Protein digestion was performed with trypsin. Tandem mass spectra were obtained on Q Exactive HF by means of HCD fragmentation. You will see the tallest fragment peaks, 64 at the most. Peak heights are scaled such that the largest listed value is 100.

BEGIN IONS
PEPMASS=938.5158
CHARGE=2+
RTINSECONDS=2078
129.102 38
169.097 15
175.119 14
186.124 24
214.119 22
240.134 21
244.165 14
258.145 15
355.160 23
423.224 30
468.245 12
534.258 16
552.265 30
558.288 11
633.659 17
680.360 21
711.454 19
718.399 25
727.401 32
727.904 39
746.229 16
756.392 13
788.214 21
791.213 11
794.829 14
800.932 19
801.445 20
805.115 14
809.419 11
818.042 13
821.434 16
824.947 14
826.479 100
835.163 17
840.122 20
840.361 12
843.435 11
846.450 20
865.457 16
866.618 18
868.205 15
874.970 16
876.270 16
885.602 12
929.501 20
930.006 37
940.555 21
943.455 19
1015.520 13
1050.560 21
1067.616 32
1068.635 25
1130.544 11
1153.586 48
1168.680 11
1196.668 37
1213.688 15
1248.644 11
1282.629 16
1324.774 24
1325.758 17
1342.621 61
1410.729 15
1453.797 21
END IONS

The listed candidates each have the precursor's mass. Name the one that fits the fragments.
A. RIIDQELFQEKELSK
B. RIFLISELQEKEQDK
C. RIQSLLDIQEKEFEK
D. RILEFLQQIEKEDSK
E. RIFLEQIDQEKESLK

Option C.

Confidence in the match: 0.99
Identified fragments: {"129.102": "y1-H2O", "258.145": "y2-H2O", "423.224": "y3", "534.258": "y4-H2O", "552.265": "y4", "680.360": "y5", "711.454": "b6", "718.399": "b12-H2O²⁺", "727.401": "b12²⁺", "727.904": "b12²⁺+i", "800.932": "b13²⁺", "809.419": "y6", "826.479": "b7", "865.457": "b14²⁺", "929.501": "precursor-H2O²⁺", "930.006": "precursor-NH3²⁺", "1050.560": "y8", "1067.616": "b9", "1196.668": "b10", "1324.774": "b11", "1453.797": "b12"}